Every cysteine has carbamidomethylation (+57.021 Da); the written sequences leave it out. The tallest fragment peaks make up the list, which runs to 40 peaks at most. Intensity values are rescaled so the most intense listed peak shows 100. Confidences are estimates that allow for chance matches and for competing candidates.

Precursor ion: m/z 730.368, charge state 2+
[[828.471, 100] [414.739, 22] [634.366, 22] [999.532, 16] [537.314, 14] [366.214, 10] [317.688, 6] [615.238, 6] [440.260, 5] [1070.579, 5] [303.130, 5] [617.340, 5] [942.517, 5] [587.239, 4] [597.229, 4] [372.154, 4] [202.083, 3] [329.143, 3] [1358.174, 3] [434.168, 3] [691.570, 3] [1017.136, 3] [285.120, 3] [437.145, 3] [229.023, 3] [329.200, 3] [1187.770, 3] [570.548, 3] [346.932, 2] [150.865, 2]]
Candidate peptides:
1. STNSAGNPPPPPPAR: very high, 99%
Molecular formula: C62H98N20O21
Theoretical neutral mass: 1458.7215 Da
Bonds covered: 9 of 14
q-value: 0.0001
Source protein: WH2 domain-containing protein (EHI_016130, C4MAN6)
Protein's organism: Entamoeba histolytica
Neutral mass: 1458.721 Da
Assigned peaks: y8 at 828.471; y8^2 at 414.739; y6 at 634.366; y10 at 999.532; y5 at 537.314; y7^2 at 366.214; b7-NH3 at 615.238; y4 at 440.260; y11 at 1070.579; b3 at 303.130; y6-NH3 at 617.340; y9 at 942.517; b4-H2O at 372.154; internal-NS at 202.083; b3-H2O at 285.120

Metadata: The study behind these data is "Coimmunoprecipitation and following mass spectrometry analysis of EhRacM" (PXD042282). The sample derives from Entamoeba histolytica HM-1:IMSS. Protease: trypsin. The instrument used was Orbitrap Fusion Lumos.